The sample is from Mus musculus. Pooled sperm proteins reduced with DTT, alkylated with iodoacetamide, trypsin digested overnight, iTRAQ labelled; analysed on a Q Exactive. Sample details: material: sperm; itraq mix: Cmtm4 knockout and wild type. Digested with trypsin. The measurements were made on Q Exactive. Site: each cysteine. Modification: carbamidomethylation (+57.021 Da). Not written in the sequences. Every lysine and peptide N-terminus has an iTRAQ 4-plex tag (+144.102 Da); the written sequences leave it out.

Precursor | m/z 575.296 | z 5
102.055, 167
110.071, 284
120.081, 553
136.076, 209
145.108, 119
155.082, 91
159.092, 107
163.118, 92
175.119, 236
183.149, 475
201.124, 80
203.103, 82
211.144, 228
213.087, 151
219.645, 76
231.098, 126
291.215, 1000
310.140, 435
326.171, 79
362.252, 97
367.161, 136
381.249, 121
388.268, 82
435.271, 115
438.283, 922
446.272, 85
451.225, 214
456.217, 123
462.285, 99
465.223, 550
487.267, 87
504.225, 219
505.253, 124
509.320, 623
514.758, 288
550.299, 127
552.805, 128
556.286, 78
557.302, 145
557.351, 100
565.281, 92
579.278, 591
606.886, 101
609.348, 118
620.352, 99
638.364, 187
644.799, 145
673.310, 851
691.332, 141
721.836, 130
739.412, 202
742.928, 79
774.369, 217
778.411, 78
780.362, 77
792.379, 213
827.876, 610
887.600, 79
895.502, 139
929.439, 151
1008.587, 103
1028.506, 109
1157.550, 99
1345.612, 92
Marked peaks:
m/z 102.055: Imm-E
m/z 110.071: Imm-H
m/z 120.081: Imm-F
m/z 145.108: tag ion
m/z 155.082: internal-GP
m/z 159.092: Imm-W
m/z 183.149: internal-PI-CO
m/z 201.124: internal-VT
m/z 203.103: internal-TE-CO
m/z 211.144: internal-PI
m/z 213.087: internal-PD
m/z 219.645: y2²⁺
m/z 231.098: internal-TE
m/z 291.215: y1
m/z 310.140: internal-PPD
m/z 326.171: internal-DPI
m/z 367.161: internal-GPPD
m/z 381.249: internal-PILG
m/z 438.283: y2
m/z 456.217: b6-H2O²⁺
m/z 465.223: b6²⁺
m/z 505.253: b3
m/z 509.320: y3
m/z 514.758: b7²⁺
m/z 579.278: b8²⁺
m/z 620.352: y4-H2O
m/z 638.364: y4
m/z 644.799: b9²⁺
m/z 673.310: b10²⁺
m/z 691.332: b4
m/z 721.836: b11²⁺
m/z 739.412: y5
m/z 774.369: b5-H2O
m/z 792.379: b5
m/z 827.876: b13²⁺
m/z 895.502: y7
m/z 929.439: b6
m/z 1008.587: y8
m/z 1028.506: b7
m/z 1157.550: b8
m/z 1345.612: b10
Sequence: SSWWTHVEMGPPDPILGVTEAFK (confident)
Mods: only the fixed ones
Molecular formula: C128[13C]6H198N30[15N]2O36S
Intensity explained: 80%
Species: Mus musculus